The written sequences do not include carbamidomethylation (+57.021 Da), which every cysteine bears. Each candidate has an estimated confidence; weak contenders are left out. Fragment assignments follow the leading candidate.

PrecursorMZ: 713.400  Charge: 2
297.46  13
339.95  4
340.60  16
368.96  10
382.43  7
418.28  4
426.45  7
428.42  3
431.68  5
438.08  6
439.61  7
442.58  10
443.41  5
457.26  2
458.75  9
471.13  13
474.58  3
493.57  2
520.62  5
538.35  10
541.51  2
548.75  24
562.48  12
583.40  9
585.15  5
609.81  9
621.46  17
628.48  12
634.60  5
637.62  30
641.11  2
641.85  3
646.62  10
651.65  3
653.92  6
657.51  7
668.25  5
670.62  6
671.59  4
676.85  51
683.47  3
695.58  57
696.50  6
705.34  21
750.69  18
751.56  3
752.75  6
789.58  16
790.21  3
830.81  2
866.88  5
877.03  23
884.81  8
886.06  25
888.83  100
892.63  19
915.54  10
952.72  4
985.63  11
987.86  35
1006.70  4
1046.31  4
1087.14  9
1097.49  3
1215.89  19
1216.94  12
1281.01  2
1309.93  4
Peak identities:
mz,ion
520.62,b5-H2O+
562.48,y6+
637.62,b6+
750.69,b7+
751.56,b7+ 13C
789.58,y8+
888.83,y9+
987.86,y10+
1215.89,y12+
1216.94,y12+ 13C
Peptide call: PLEVVVLNDSGGVK
Match probability: 98%
Runners-up: none
Monoisotopic mass: 1424.7875 Da; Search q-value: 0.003

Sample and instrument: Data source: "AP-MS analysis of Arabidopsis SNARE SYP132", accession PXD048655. The specimen is from Arabidopsis thaliana. The sample: material: plasma membrane fraction, GFP-trap co-immunoprecipitate. Peptides were produced with trypsin as the protease. Spectra from LTQ Orbitrap Elite, fragmentation method CID. Fragment masses are of low resolution, good to about 0.5 m/z.